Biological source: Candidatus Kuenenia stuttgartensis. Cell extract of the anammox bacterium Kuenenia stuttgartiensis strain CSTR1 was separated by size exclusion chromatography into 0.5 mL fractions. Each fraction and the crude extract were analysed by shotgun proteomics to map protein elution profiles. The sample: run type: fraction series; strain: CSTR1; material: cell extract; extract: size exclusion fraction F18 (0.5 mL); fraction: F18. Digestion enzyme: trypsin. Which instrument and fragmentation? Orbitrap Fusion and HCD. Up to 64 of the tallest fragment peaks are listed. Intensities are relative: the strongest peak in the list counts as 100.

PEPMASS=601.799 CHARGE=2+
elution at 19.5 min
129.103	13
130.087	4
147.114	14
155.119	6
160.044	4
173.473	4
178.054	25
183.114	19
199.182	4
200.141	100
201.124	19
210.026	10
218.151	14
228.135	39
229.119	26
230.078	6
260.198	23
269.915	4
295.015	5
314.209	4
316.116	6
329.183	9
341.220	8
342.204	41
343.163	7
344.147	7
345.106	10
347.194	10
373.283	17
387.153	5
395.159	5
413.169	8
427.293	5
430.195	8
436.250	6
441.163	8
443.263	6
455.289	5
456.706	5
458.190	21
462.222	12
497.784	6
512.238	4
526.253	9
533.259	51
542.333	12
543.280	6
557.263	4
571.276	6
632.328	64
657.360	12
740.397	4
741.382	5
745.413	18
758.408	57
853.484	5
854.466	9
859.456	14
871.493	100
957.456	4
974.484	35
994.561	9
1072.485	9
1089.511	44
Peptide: IDDNLVADEAK - very high
Cleavages seen: 10 of 10 | Stretches of unproven order: none
Ion assignments:
  129.103 y1-H2O
  130.087 y1-NH3
  147.114 y1
  200.141 y2-H2O
  201.124 a2
  218.151 y2
  229.119 b2
  316.116 int(ADE)
  329.183 y3-H2O
  343.163 int(DNL)
  344.147 b3
  345.106 int(DDN)
  347.194 y3
  387.153 int(ADEA)
  430.195 a4
  441.163 b4-NH3
  458.190 b4
  462.222 y4
  533.259 y5
  543.280 a5
  571.276 b5
  632.328 y6
  741.382 b7
  745.413 y7
  859.456 y8
  957.456 y9-NH3
  974.484 y9
  1072.485 y10-NH3
  1089.511 y10